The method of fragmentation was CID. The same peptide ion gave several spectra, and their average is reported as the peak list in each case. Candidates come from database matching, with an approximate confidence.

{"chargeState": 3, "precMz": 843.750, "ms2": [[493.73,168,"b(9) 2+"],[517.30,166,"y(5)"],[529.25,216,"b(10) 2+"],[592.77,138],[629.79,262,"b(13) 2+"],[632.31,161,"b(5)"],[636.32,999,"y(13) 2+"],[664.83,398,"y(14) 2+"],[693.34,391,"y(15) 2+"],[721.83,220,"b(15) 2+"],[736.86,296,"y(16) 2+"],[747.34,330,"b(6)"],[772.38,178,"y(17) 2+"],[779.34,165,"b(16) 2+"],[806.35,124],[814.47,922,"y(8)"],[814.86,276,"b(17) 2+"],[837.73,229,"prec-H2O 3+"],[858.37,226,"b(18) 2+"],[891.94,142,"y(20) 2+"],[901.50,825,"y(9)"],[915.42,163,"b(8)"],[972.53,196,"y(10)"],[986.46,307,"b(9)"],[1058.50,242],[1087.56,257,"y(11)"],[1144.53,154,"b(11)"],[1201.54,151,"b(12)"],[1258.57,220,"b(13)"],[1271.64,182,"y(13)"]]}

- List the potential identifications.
  FTHFVDPAAASGGPSN(+0.98)ASPSLTGLAR (prob. 99%)

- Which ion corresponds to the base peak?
  For m/z 636.32, the assignment is y(13) 2+: the last 13 residues (PSNASPSLTGLAR), charge 2+.

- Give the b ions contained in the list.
  b5, b6, b8, b9, b10, b11, b12, b13, b15, b16, b17 and b18.

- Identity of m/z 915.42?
  m/z 915.42: b(8), the first 8 residues (FTHFVDPA), charge 1+.

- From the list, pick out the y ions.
  y5, y8, y9, y10, y11, y13, y14, y15, y16, y17 and y20.